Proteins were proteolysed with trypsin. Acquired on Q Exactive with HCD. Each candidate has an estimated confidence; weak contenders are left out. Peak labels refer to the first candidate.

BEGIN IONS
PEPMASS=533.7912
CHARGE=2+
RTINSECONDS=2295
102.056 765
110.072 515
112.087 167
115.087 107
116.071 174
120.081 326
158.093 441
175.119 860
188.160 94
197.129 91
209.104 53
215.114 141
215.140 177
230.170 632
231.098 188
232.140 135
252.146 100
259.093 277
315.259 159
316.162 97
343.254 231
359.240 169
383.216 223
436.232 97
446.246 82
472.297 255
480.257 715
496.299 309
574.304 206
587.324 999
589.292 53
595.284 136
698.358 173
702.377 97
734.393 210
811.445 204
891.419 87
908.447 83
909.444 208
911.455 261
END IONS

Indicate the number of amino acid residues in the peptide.
7 residues in total.

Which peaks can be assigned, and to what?
y1	175.119
y2	232.140
y4	480.257
y5	595.284
b1	343.254
b2	472.297
b3	587.324
b4	734.393
y1-NH3	158.093
y2-NH3	215.114
y3-NH3	316.162
a1	315.259
E immonium	102.056
R-NH3 immonium	112.087
F immonium	120.081
tag ion	230.170

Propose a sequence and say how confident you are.
(tmt)-LEDFTGR (0.99)

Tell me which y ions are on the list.
y1, y2, y4 and y5.